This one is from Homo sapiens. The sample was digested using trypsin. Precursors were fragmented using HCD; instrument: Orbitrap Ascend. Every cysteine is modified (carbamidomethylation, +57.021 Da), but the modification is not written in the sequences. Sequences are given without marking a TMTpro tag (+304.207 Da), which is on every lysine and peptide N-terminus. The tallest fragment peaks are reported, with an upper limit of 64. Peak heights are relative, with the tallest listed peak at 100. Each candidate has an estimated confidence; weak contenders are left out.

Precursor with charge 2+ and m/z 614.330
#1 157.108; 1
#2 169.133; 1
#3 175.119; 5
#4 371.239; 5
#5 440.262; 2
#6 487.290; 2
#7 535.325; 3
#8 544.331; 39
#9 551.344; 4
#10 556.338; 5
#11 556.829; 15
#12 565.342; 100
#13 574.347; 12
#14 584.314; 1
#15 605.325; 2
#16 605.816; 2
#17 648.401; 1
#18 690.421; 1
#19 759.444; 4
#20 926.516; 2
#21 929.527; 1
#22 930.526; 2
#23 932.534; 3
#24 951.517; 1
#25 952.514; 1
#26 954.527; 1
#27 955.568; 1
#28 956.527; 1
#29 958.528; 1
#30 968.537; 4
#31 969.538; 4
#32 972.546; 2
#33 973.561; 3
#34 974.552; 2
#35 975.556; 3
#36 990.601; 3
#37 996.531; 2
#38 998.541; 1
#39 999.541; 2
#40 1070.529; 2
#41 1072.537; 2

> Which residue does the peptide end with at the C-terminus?
Arginine, written R.

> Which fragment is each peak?
565.342 [precursor-H3PO4 2+], 175.119 [y1], 371.239 [y3], 759.444 [b4-H3PO4], 605.816 [precursor-NH3 2+], 440.262 [y4-H3PO4], 605.325 [precursor-H2O 2+], 690.421 [b3], 955.568 [b6-H3PO4], 157.108 [y1-H2O]

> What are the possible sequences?
TQRS[Phospho]PVR
Probability correct: 0.85
Not ruled out: none of these (prob. 0.15)

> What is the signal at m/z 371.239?
It is y3 at m/z 371.239: the last 3 residues (PVR), charge 1+.

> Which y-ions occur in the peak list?
y1 and y3.

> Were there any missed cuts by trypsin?
After R3; 1 in total.